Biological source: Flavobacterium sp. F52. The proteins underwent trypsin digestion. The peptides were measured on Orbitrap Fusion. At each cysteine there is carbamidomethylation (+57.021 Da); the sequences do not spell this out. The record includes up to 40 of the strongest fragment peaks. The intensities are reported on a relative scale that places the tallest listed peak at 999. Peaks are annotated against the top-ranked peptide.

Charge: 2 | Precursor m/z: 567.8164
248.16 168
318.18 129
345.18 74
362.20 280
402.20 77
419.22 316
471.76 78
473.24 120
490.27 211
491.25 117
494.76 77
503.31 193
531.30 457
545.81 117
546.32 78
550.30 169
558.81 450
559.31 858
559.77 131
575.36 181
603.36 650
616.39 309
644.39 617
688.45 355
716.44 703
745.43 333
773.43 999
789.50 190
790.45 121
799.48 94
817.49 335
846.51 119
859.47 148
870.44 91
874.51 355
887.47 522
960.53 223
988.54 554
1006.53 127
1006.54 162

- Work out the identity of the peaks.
  773.43 = b7; 644.39 = b6; 887.47 = b8; 531.30 = b5; 558.81 = p-H2O(2+); 745.43 = a7; 616.39 = a6; 362.20 = y3; 503.31 = a5; 248.16 = y2; 859.47 = a8; 491.25 = y4; 870.44 = b8-NH3; 494.76 = b9(2+); 345.18 = y3-NH3

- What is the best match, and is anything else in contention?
  1. RVAGFLENTK (99%)